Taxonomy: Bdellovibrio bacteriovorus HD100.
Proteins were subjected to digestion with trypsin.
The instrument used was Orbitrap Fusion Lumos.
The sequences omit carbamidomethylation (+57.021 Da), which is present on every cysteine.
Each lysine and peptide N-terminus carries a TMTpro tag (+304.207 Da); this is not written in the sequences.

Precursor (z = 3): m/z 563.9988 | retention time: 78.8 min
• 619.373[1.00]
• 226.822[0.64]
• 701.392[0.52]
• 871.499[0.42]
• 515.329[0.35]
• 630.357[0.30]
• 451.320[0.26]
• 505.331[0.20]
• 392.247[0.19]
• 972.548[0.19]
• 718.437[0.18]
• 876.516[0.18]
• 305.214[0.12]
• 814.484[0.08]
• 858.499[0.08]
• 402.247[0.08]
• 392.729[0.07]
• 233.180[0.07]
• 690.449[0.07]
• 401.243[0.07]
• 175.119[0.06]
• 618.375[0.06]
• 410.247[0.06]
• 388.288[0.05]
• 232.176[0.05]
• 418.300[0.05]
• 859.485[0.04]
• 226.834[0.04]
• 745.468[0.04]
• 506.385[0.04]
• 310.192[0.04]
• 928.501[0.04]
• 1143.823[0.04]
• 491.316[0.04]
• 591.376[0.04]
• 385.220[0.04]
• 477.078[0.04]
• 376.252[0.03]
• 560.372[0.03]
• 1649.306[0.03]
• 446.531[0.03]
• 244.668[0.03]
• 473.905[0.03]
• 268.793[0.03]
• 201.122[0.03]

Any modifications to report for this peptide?
Nope.

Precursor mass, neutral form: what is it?
Multiplying (m/z − 1.00728) by 3 gives a neutral mass of 1688.975 Da.

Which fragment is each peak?
y1 at 175.119; internal-VT at 201.122; intact tag at 305.214; y3-NH3 at 385.220; b1 at 392.247; y3 at 402.247; b2 at 505.331; y4 at 515.329; a3 at 591.376; b3 at 619.373; y5 at 630.357; a4 at 690.449; y6 at 701.392; b4 at 718.437; y7 at 814.484; b6-H2O at 858.499; b6-NH3 at 859.485; y8 at 871.499; b6 at 876.516; y9 at 972.548

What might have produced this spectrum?
SLNVTGIADLNIR - confident, 99%

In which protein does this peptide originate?
Outer membrane protein beta-barrel domain-containing protein (Bd2526, Q6MK84), residues 169 to 181.

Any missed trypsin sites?
Missed cleavages: none.

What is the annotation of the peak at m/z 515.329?
That's y4 at m/z 515.329, in other words the last 4 residues (LNIR), charge 1+.